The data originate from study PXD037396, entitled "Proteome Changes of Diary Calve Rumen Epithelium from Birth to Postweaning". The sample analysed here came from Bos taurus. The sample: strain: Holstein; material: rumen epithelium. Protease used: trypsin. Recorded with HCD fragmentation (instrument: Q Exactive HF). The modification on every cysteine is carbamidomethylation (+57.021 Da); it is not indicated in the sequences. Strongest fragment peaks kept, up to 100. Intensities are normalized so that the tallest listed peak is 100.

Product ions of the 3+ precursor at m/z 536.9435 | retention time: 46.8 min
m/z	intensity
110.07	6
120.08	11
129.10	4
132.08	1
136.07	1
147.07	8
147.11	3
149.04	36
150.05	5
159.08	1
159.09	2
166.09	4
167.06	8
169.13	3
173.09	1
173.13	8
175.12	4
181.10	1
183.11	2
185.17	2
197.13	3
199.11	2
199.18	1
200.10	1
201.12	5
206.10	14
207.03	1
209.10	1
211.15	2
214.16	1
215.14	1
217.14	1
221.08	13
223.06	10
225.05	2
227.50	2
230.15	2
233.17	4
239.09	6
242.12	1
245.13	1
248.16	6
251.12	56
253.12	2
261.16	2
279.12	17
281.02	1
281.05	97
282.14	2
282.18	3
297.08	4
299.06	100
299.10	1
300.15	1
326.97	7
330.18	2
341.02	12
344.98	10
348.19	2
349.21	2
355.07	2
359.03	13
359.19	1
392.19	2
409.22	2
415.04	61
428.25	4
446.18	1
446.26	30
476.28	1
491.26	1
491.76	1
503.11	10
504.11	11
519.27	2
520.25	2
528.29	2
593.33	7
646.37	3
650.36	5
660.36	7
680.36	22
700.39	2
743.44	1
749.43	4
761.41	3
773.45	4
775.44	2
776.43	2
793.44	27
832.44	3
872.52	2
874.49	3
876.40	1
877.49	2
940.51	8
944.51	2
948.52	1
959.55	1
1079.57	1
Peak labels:
175.12 → y1 +R
409.22 → y3 +FS
650.36 → y5 +LQ
749.43 → y6 +V
877.49 → y7 +Q
948.52 → y8 +A
1079.57 → y9 +M
159.08 → b2 +GT
245.13 → y2-NH3
392.19 → y3-NH3
519.27 → y4-H2O
520.25 → y4-NH3
242.12 → b3-H2O
120.08 → F immonium
Rank 1: GTTAAQMAQVLQFSR 0.90
Modified residues: none; Calculated mass: 1607.8090 Da; Source protein: Serpin B10 (SERPINB10, A5PJK0); Position in protein: 48-62; Organism: Bos taurus; Neutral mass: 1607.809 Da; Stretches of unproven order: G1-T2, T3-Q6, L11-Q12, F13-S14
Looks chimeric with: MFLSFPTTK, charge 2, m/z 536.28; its peaks: y1 147.11, y2 248.16, b2 279.12, y3 349.21, y4 446.26, y5 593.33, y6 680.36, y7 793.44, y8 940.51